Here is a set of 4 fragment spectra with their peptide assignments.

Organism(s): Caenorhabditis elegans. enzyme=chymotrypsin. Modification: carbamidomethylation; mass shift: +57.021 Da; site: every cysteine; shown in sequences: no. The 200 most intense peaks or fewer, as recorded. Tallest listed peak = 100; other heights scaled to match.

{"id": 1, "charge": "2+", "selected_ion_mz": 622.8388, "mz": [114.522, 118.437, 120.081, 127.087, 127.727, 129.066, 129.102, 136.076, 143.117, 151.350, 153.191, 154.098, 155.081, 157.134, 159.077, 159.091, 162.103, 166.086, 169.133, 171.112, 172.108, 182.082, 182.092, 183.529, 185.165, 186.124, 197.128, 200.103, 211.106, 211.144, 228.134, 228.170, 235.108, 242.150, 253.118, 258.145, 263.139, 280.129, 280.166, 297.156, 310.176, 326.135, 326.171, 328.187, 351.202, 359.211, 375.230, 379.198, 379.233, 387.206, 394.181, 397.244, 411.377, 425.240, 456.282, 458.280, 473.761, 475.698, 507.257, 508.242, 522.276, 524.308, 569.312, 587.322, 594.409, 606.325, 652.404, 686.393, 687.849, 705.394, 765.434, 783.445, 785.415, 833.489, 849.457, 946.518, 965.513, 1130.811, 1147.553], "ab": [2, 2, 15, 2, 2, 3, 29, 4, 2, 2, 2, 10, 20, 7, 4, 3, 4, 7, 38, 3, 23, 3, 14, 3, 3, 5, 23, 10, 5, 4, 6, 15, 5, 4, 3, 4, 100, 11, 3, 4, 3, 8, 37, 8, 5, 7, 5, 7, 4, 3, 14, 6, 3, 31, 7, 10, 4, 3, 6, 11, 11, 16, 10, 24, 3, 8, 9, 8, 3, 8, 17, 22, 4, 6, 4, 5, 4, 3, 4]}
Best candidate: QAPVEVVKMPF (prob. 99%)
PTMs: none; Precursor error: -0.3 ppm; Bond coverage: 7 of 10; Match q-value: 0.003
Explained peaks:
166.086  y1
263.139  y2
394.181  y3
522.276  y4
849.457  y7
200.103  b2
297.156  b3
182.092  b2-H2O
280.129  b3-NH3
379.198  b4-NH3
507.257  b5-H2O
508.242  b5-NH3
606.325  b6-H2O
705.394  b7-H2O
833.489  b8-H2O
965.513  b9-NH3
172.108  a2
310.176  internal VEV-H2O
326.171  internal PVE
328.187  internal VEV
359.211  internal VKM
425.240  internal PVEV
456.282  internal EVVK
458.280  internal VVKM
524.308  internal PVEVV
652.404  internal PVEVVK
120.081  imm F

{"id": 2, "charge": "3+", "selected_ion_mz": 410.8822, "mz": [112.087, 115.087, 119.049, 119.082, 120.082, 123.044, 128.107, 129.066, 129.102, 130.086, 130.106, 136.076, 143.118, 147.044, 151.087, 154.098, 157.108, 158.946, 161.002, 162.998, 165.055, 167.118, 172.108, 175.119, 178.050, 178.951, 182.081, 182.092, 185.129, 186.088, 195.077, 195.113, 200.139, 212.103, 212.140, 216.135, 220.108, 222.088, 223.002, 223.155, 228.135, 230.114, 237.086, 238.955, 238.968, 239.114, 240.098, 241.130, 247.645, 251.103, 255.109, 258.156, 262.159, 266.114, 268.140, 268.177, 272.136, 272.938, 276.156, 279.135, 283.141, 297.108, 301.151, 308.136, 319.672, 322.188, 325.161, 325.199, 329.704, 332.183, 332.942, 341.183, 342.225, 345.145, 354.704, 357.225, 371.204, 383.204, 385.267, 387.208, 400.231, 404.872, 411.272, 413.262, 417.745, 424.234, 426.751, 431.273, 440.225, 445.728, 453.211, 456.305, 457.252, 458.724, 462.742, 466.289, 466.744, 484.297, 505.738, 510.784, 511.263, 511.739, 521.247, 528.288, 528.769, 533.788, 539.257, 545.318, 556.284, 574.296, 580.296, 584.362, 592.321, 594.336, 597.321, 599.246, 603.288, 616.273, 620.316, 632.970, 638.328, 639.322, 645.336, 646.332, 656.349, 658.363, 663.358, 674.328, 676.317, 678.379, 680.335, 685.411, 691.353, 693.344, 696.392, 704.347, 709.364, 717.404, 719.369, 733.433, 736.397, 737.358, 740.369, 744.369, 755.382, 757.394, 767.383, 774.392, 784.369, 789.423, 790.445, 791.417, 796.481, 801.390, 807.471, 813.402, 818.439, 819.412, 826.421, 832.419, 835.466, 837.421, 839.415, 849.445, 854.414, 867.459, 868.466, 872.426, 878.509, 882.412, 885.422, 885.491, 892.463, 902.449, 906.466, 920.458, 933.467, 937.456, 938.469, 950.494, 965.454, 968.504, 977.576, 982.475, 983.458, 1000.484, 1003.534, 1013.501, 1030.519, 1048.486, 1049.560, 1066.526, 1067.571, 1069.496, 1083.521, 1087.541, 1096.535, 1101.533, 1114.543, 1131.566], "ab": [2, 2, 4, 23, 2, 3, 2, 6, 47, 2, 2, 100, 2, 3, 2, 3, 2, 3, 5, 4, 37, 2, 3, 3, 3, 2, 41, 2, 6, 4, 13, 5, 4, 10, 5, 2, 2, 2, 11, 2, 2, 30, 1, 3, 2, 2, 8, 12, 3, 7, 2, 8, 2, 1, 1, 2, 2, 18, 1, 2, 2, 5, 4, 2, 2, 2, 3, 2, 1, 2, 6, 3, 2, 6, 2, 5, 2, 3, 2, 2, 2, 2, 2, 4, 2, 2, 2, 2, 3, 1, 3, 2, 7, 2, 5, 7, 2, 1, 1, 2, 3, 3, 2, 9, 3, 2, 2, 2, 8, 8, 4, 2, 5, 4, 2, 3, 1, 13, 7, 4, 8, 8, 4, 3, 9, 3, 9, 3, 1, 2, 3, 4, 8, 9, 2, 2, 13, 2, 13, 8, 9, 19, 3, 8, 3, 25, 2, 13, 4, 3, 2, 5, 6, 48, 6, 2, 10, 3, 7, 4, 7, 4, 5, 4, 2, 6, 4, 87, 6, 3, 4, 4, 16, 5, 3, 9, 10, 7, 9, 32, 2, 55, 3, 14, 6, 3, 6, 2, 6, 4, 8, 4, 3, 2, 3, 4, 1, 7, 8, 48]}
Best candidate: KTQAGKRDYY at M+1 (prob. 99%)
PTMs: none; Bond coverage: 8 of 9; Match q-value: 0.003
Explained peaks:
182.081  y1
345.145  y2
616.273  y4
744.369  y5
801.390  y6
872.426  y7
1000.484  y8
1101.533  y9
885.491  b8
599.246  y4-NH3
784.369  y6-NH3
854.414  y7-H2O
982.475  y8-H2O
983.458  y8-NH3
1083.521  y9-H2O
212.140  b2-H2O
341.183  b3-NH3
404.872  prec-NH3^3
283.141  internal TQA-H2O
301.151  internal TQA
342.225  internal GKR
400.231  internal KRD
413.262  internal AGKR
457.252  internal GKRD
112.087  imm R-NH3
136.076  imm Y

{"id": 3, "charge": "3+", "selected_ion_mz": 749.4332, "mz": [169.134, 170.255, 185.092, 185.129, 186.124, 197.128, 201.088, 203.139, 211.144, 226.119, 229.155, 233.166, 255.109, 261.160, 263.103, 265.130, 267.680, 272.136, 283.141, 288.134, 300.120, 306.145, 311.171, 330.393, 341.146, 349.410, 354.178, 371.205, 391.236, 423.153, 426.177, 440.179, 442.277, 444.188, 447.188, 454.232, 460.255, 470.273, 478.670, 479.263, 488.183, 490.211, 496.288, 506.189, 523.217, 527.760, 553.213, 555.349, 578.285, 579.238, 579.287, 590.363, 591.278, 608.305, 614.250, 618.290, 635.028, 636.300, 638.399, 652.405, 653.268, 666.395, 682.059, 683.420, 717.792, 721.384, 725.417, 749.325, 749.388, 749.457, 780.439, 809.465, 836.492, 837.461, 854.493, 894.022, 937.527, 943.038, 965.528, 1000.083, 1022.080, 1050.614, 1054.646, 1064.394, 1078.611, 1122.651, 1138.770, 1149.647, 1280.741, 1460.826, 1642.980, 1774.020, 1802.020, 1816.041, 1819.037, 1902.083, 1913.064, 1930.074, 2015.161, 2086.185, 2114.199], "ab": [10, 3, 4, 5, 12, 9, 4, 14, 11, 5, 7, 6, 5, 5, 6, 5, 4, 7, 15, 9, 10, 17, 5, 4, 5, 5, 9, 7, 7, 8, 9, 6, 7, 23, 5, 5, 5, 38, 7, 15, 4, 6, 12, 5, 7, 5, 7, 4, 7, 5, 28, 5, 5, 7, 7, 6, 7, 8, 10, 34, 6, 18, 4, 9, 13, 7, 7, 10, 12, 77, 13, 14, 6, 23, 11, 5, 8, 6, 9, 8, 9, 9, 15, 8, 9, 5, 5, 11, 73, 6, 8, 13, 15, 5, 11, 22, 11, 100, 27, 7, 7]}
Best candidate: DRVVPVNGKPEIRPIMQIAL at M+1 (prob. 99%)
PTMs: none; Bond coverage: 13 of 19; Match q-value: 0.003
Explained peaks:
203.139  y2
1054.646  y9
1280.741  y11
272.136  b2
371.205  b3
470.273  b4
666.395  b6
780.439  b7
837.461  b8
1460.826  b13
1802.020  b16
1930.074  b17
1022.080  b18^2
2114.199  b19
185.129  y2-H2O
255.109  b2-NH3
354.178  b3-NH3
442.277  a4
638.399  a6
809.465  a8
1774.020  a16
1902.083  a17
311.171  internal PVN
496.288  internal PEIR

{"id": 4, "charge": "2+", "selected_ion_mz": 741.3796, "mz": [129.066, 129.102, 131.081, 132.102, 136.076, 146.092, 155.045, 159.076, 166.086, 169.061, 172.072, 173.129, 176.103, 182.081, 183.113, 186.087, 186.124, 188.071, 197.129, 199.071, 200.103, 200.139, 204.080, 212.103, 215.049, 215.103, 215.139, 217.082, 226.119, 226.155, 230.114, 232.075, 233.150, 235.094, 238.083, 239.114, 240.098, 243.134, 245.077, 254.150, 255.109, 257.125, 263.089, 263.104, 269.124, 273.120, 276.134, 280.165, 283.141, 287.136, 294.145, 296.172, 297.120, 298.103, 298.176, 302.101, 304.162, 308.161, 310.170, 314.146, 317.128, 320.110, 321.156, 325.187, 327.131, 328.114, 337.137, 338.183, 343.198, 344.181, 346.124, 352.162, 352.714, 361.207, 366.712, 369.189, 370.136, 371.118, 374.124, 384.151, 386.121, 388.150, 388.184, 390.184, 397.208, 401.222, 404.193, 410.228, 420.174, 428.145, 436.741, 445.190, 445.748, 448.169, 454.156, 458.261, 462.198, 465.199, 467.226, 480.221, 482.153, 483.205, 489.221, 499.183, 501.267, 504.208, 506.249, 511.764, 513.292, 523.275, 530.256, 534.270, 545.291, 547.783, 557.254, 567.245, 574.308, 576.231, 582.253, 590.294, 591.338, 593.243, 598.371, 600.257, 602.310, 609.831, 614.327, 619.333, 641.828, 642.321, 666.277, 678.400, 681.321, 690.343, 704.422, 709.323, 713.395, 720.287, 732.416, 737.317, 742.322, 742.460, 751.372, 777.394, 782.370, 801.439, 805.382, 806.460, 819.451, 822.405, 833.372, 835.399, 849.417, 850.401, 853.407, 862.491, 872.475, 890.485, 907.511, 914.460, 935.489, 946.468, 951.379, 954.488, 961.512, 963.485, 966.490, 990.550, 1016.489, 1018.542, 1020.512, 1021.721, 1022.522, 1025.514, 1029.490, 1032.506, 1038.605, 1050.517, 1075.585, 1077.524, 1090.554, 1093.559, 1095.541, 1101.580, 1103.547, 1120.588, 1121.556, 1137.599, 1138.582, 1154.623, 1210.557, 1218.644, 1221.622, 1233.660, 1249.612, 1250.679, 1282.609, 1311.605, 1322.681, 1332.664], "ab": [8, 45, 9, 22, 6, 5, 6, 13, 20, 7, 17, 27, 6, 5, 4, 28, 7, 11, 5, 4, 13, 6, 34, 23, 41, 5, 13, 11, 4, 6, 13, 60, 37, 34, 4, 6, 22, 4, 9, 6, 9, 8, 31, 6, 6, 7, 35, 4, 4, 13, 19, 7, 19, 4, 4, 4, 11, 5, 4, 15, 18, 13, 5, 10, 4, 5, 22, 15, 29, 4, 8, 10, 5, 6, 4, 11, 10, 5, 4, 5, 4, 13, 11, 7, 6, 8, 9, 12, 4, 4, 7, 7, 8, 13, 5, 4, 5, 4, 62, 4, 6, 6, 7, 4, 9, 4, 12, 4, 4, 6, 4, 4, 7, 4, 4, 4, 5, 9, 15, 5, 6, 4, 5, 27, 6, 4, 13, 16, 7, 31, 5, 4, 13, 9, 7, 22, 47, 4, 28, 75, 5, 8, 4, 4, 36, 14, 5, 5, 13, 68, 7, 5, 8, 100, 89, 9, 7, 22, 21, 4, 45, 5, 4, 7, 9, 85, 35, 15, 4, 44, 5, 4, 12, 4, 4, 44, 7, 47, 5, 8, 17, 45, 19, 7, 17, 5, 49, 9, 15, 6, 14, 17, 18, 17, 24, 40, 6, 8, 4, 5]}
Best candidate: ACPDRHLISAQTL (prob. 99%)
PTMs: only the fixed ones; Precursor error: -0.7 ppm; Bond coverage: 10 of 12; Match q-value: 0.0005
Explained peaks:
132.102  y1
233.150  y2
361.207  y3
1038.605  y9
1250.679  y11
232.075  b2
600.257  b5
737.317  b6
850.401  b7
963.485  b8
1050.517  b9
1121.556  b10
1249.612  b11
215.139  y2-H2O
343.198  y3-H2O
344.181  y3-NH3
501.267  y5-H2O
1233.660  y11-NH3
720.287  b6-NH3
833.372  b7-NH3
1032.506  b9-H2O
1103.547  b10-H2O
204.080  a2
709.323  a6
822.405  a7
935.489  a8
1022.522  a9
1093.559  a10
1221.622  a11
269.124  internal SAQ-H2O
287.136  internal SAQ
369.189  internal PDR
388.184  internal SAQT
506.249  internal PDRH
619.333  internal PDRHL
732.416  internal PDRHLI